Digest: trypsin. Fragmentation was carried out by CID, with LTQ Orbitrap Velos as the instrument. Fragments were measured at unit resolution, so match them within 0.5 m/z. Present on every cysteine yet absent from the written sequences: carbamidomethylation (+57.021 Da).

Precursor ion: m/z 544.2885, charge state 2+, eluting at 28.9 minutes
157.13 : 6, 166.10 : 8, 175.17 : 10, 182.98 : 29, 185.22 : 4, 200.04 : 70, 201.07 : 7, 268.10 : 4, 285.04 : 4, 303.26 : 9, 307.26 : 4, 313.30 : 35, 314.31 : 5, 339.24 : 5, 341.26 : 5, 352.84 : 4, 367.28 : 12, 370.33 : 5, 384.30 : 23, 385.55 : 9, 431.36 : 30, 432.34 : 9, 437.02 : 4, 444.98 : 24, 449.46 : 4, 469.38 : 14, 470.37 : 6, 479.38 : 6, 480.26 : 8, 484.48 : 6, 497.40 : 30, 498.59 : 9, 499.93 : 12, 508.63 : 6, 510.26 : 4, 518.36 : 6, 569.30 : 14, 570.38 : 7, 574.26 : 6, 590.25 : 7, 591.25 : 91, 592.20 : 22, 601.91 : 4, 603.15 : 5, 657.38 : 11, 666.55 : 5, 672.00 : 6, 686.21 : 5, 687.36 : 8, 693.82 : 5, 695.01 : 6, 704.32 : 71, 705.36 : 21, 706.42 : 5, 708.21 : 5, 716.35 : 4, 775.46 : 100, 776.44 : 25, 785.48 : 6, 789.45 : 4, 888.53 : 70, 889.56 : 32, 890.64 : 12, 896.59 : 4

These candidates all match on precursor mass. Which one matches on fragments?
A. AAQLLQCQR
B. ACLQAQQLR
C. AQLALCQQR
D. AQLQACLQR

AQLALCQQR, labeled C. Looking at matched b and y ions, we get 9 for A, 3 for B, 16 for C and 10 for D.

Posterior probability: 0.99
Peak annotations:
157.13 y1-H2O
175.17 y1
200.04 b2
303.26 y2
313.30 b3
352.84 y5++
367.28 b4-NH3
384.30 b4
431.36 y3
432.34 y3 13C
444.98 y7++
469.38 a5
479.38 b5-H2O
480.26 b5-NH3
497.40 b5
498.59 b5 13C
574.26 y4-NH3
591.25 y4
592.20 y4 13C
657.38 b6
687.36 y5-NH3
704.32 y5
705.36 y5 13C
775.46 y6
776.44 y6 13C
785.48 b7
888.53 y7
889.56 y7 13C
896.59 b8-NH3